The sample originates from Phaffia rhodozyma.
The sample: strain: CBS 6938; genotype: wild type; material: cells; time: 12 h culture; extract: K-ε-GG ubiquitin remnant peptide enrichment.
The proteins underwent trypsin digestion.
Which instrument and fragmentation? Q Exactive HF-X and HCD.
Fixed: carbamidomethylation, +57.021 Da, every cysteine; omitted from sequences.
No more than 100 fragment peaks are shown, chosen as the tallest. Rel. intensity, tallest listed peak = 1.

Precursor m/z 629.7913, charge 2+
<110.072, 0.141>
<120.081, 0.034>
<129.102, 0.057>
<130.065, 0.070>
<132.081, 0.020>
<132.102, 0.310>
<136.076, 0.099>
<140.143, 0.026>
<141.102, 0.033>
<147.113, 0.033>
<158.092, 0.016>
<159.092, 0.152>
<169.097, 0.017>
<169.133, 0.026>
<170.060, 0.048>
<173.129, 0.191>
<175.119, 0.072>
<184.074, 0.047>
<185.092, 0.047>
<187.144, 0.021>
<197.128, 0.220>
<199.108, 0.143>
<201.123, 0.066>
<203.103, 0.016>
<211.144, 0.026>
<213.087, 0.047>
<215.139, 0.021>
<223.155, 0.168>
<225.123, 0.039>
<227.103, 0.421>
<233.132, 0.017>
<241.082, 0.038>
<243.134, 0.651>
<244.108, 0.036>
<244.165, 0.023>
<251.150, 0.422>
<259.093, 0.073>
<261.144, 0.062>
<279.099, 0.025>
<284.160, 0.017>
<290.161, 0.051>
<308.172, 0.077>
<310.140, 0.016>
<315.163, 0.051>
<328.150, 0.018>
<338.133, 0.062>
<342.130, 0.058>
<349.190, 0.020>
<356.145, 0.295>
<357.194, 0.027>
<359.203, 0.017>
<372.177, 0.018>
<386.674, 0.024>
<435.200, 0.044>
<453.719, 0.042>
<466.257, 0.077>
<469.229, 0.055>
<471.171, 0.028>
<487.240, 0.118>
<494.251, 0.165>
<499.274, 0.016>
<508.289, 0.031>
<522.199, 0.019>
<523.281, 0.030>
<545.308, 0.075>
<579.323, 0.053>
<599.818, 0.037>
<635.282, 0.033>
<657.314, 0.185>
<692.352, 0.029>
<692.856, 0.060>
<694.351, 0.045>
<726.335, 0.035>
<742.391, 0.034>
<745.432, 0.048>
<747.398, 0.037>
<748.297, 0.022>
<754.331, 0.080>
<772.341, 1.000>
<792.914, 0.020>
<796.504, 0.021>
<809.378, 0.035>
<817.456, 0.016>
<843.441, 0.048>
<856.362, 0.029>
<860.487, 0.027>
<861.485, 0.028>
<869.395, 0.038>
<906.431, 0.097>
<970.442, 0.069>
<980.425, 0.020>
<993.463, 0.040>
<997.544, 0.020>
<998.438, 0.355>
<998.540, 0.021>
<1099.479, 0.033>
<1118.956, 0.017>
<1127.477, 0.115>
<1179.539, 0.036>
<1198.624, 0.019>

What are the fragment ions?
* 772.341 = b6+
* 243.134 = y2-H2O+
* 251.150 = b2+
* 227.103 = int. PE
* 998.438 = b8+
* 132.102 = y1+
* 356.145 = int. PEE
* 657.314 = b5+
* 223.155 = a2+
* 494.251 = b4+
* 159.092 = immonium W
* 199.108 = int. PE-CO
* 110.072 = immonium H
* 487.240 = y4+
* 1127.477 = b9+
* 136.076 = immonium Y
* 754.331 = b6-H2O+
* 308.172 = b3+
* 466.257 = a4+
* 259.093 = int. EE
* 970.442 = a8+
* 261.144 = y2+
* 338.133 = int. PEE-H2O
* 342.130 = int. DPE
* 469.229 = y4-H2O+
* 290.161 = b3-H2O+
* 213.087 = int. DP
* 185.092 = int. DP-CO
* 435.200 = b7++
* 869.395 = b7+
* 241.082 = int. EE-H2O
* 244.108 = int. GW
* 1099.479 = a9+
* 471.171 = int. DPEE
* 357.194 = int. LGW
* 279.099 = int. YD
* 386.674 = b6++
* 980.425 = b8-H2O+
* 522.199 = int. GWYD
* 372.177 = y3-H2O+

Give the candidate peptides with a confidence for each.
HLGWYDPEEL (0.99)

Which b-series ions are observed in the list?
b2, b3, b4, b5, b6, b7, b8 and b9.

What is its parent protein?
Uncharacterized protein (A0A0F7SPS5), residues 66 to 75.